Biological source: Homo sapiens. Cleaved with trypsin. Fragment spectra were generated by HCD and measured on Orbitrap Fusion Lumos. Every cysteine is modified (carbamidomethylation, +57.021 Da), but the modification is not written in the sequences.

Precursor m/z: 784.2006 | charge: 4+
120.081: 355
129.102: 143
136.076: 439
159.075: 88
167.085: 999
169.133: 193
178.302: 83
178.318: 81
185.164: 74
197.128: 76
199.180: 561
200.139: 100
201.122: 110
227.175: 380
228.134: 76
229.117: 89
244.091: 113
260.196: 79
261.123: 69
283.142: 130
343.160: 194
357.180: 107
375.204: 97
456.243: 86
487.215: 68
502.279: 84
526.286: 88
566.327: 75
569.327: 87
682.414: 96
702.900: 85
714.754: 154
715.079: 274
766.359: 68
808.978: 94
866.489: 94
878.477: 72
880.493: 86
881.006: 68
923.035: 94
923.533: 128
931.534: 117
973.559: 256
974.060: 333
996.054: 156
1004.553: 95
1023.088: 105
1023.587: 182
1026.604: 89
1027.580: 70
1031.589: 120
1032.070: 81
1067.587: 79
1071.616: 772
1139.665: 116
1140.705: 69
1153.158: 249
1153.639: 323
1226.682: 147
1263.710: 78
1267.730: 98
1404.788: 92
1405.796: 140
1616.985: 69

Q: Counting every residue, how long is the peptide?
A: 27 amino acid residues.

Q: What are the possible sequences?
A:
#1 IIVENLFYPVTLDVLHQIFSKFGTVLK (confident, 99%)

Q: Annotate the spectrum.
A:
1071.616	y19++
199.180	a2
136.076	immonium Y
227.175	b2
120.081	immonium F
974.060	y17++ 13C
973.559	y17++
1153.158	y20++
343.160	int VEN
169.133	int PV-CO
1023.587	y18++ 13C
714.754	y19+++
1226.682	y21++
129.102	y1-H2O
1405.796	y12 13C
923.533	y16++ 13C
1139.665	y10
244.091	int EN
201.122	int VT
1023.088	y18++
200.139	int NL-CO
1267.730	y11
375.204	int NLF
682.414	b6
808.978	y14++
923.035	y16++
866.489	y15++
1404.788	y12
1026.604	y9
229.117	int VE
159.075	int GT
526.286	int PVTLD
569.327	b5
456.243	int IVEN
702.900	y12++
260.196	y2
228.134	int NL
197.128	int PV
261.123	int YP

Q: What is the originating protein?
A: Polypyrimidine tract-binding protein 1 (PTBP1, P26599), residues 186 to 212.

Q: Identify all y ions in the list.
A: y2, y9, y10, y11, y12, y14, y15, y16, y17, y18, y19, y20 and y21.